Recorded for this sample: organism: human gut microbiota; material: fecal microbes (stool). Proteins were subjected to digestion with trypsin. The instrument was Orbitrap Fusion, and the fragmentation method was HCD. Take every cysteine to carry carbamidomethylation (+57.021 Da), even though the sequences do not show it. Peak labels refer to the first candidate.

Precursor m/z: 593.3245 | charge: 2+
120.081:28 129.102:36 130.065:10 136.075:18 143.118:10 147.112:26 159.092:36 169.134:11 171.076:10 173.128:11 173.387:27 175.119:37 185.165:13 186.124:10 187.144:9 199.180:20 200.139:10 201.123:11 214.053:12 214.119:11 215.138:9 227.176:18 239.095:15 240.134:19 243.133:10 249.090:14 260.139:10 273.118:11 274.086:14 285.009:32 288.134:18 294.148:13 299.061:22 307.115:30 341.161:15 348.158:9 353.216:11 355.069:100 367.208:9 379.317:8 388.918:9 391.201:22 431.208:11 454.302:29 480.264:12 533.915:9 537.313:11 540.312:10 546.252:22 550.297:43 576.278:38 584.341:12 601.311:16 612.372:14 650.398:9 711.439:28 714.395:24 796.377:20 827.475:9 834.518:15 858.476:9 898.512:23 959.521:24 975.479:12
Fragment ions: 147.112 (y1 +K), 294.148 (y2 +M[Oxidation]), 431.208 (y3 +H), 601.311 (y5 +GL), 714.395 (y6 +L), 827.475 (y7 +I), 898.512 (y8 +A), 288.134 (b2 +WT), 129.102 (y1-18), 367.208 (y3-64), 537.313 (y5-64), 650.398 (y6-64), 834.518 (y8-64), 341.161 (b3-18), 260.139 (a2), 159.092 (imm. W)
Peptide call: WTAILGLHM[Oxidation]K
Est. probability: 0.99
PTMs: oxidation on M9
Bonds covered: 7 of 9
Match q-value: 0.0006